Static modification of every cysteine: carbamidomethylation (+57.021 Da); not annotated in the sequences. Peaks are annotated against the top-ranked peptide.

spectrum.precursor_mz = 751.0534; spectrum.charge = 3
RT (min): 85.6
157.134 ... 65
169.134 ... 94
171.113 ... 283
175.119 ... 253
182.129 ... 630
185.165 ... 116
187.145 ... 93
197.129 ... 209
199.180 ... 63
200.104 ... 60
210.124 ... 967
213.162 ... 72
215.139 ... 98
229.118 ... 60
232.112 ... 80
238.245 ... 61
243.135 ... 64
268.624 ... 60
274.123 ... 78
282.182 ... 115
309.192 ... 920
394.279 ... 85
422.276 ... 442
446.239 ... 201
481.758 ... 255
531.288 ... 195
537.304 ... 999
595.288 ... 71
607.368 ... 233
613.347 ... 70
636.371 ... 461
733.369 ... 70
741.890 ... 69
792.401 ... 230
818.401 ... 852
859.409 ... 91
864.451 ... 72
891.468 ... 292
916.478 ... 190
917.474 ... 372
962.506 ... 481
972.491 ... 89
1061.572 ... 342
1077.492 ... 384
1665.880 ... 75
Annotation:
mz,ion
175.119,y1
531.288,y4
818.401,y7
917.474,y8
1077.492,y9
792.401,b9
891.468,b10
446.239,b10^2+
962.506,b11
481.758,b11^2+
1061.572,b12
Top hit: AAAAHEAGLVAVICVGETEVQR - highly likely
Monoisotopic mass: 2250.1427 Da; Intensity explained: 35%; Cleavages seen: 9 of 21; Protein's organism: Paracoccus denitrificans

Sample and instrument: The sample originates from Paracoccus denitrificans PD1222. The sample: strain: PD1222; material: cells; time: mid-exponential phase; extract: SDS lysate, tryptic peptides (SP3). Digestion was done with trypsin. The spectra were recorded on Q Exactive.